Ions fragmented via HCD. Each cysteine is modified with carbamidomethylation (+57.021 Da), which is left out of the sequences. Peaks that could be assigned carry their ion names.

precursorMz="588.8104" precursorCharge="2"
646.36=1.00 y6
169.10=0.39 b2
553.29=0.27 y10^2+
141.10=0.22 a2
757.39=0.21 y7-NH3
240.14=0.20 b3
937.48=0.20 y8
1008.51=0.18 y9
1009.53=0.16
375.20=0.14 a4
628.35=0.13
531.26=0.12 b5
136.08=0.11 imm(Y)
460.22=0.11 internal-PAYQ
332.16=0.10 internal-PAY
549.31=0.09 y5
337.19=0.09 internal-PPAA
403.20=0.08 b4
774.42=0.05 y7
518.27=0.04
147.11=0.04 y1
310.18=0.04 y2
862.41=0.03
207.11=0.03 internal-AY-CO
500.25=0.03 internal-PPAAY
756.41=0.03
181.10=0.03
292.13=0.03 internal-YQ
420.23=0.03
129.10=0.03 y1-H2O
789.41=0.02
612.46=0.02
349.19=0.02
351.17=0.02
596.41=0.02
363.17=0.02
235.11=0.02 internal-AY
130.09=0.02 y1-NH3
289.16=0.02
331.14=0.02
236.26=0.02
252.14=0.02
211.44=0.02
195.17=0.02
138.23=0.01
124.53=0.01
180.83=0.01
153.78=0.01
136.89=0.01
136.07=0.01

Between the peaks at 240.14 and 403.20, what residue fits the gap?
A gap of 163.06 fits tyrosine (Y), residue mass 163.06.

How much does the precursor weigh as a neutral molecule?
Result 1175.606 Da; calc: (m/z − 1.00728) × 2.

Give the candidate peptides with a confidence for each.
* APAYQPPAAYK	99%

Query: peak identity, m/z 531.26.
m/z: 531.26 | Ion: b5 | Description: the first 5 residues (APAYQ), charge 1+